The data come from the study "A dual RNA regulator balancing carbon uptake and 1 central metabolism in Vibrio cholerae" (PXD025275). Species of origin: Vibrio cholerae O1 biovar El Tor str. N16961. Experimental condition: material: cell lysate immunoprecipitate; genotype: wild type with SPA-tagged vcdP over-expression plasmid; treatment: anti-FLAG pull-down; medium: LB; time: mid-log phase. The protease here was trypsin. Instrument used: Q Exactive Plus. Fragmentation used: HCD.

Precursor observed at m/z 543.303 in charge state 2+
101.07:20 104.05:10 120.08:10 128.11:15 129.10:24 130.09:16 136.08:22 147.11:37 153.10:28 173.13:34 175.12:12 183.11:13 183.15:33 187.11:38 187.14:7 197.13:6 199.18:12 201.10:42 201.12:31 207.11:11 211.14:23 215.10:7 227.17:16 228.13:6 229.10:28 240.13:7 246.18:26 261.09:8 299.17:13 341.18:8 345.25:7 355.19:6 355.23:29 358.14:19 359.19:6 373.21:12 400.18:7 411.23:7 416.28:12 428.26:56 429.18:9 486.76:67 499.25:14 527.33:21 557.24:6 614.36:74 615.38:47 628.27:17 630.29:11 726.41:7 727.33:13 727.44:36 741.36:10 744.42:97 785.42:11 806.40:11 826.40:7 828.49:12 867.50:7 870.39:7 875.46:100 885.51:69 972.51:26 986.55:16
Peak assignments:
| m/z | ion |
|---|---|
| 147.11 | y1 +K |
| 246.18 | y2 +V |
| 345.25 | y3 +V |
| 416.28 | y4 +A |
| 615.38 | y6 +AQ |
| 744.42 | y7 +E |
| 875.46 | y8 +M |
| 972.51 | y9 +P |
| 486.76 | y9^2+ |
| 211.14 | b2 +LP |
| 741.36 | b7 |
| 129.10 | y1-H2O |
| 130.09 | y1-NH3 |
| 726.41 | y7-H2O |
| 183.15 | a2 |
| 299.17 | internal QAV |
| 358.14 | internal PME |
| 400.18 | internal EAQA |
| 429.18 | internal PMEA |
| 557.24 | internal PMEAQ |
| 628.27 | internal PMEAQA |
| 101.07 | Imm-Q |
| 104.05 | Imm-M |
Candidate: LPMEAQAVVK
Reliability: 0.99
Modified residues: none
Calculated mass: 1084.5951 Da
Matched intensity: 45%
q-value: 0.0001
Source protein: Ribonuclease HII (rnhB, P52021)
Protein positions: 124-133
Species: Vibrio cholerae
Neutral mass: 1084.591 Da
Residues the ladder does not order: A5-Q6